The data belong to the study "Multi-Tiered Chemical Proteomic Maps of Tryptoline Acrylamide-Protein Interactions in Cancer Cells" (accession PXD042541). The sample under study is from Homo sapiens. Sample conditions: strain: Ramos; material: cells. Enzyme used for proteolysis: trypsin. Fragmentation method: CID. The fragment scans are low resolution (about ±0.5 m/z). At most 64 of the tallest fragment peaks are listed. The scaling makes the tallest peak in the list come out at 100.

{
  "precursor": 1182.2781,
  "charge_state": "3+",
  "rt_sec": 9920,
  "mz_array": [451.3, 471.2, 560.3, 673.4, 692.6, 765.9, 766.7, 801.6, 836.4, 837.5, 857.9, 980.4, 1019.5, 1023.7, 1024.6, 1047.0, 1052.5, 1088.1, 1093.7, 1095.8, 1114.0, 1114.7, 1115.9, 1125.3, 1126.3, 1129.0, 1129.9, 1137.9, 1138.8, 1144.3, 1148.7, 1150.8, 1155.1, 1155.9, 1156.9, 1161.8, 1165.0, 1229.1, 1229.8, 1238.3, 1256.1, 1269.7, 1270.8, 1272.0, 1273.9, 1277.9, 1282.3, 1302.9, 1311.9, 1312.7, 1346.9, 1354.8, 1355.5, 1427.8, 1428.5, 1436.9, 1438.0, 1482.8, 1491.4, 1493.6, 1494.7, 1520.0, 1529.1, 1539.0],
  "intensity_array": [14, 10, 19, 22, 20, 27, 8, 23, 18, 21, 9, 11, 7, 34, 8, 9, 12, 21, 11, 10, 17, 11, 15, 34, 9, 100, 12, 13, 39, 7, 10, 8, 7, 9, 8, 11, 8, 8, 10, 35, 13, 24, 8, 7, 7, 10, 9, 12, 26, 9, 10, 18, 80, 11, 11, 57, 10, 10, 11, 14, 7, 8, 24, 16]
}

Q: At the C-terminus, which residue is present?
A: The residue is lysine (K).

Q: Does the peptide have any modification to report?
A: Yes. Reportable: acetylation on the N-terminus, a TMTpro tag on K21 and a TMTpro tag on K26.

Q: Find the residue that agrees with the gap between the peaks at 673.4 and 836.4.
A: The gap amounts to 163.0; the matching residue is tyrosine (Y) at residue mass 163.1.

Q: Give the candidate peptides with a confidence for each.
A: (+42.01)-MESVALYSFQATESDELAFNK(+304.21)GDTLK(+304.21) [confident]

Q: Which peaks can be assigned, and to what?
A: y1 451.3 | b4-H2O 471.2 | b5 560.3 | b6 673.4 | y7++ 692.6 | y9++ 801.6 | b7 836.4 | y5 837.5 | y12++ 980.4 | y22+++ 1019.5 | y13++ 1023.7 | b9-H2O 1052.5 | y14++ 1088.1 | y15++ or b20++ 1138.8 | y17++ 1238.3 | y6 or b11 1269.7 | y18-H2O++ 1302.9 | y18++ 1311.9 | b21++ 1354.8 | y19++ 1355.5 | y20-H2O++ 1427.8 | y20++ 1436.9 | b24++ 1491.4 | y21++ 1493.6 | y22-H2O++ 1520.0 | y22++ 1529.1 | b25-H2O++ 1539.0